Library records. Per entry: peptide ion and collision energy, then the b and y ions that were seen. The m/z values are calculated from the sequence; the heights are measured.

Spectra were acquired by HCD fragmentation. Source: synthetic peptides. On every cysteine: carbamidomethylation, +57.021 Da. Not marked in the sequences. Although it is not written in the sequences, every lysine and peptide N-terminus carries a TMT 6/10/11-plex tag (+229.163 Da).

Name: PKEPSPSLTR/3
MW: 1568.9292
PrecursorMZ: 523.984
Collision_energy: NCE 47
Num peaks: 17
175.119 100 y(1)
276.167 12 y(2)
342.744 20 b(2)(2+)
389.251 8 y(3)
407.265 61 b(3)(2+)
455.792 10 b(4)(2+)
476.283 8 y(4)
499.308 59 b(5)(2+)
547.834 2 b(6)(2+)
573.336 34 y(5)
591.350 31 b(7)(2+)
622.364 2 y(9)(2+)
647.892 2 b(8)(2+)
660.367 10 y(6)
757.420 75 y(7)
813.523 7 b(3)
886.463 7 y(8)

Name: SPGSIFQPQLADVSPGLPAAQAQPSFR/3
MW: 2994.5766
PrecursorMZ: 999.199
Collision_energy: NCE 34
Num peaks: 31
175.119 11 y(1)
317.202 13 b(1)
322.187 2 y(2)
488.254 1 y(9)(2+)
506.272 27 y(4)
536.780 8 y(10)(2+)
558.308 13 b(4)
634.331 5 y(5)
670.359 4 y(13)(2+)
671.393 39 b(5)
705.368 9 y(6)
818.461 28 b(6)
833.426 7 y(7)
904.464 9 y(8)
946.520 100 b(7)
975.501 5 y(9)
1072.553 68 y(10)
1171.631 9 b(9)
1185.637 4 y(11)
1242.659 7 y(12)
1284.715 4 b(10)
1339.712 49 y(13)
1355.752 4 b(11)
1426.744 26 y(14)
1470.779 9 b(12)
1525.812 6 y(15)
1569.847 3 b(13)
1640.839 5 y(16)
1656.879 4 b(14)
1711.876 6 y(17)
1824.960 2 y(18)

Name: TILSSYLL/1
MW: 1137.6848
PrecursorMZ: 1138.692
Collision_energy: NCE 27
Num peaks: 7
331.218 10 b(1)
444.302 30 b(2)
557.386 41 b(3)
644.418 28 b(4)
731.450 32 b(5)
894.513 60 b(6)
1007.597 100 b(7)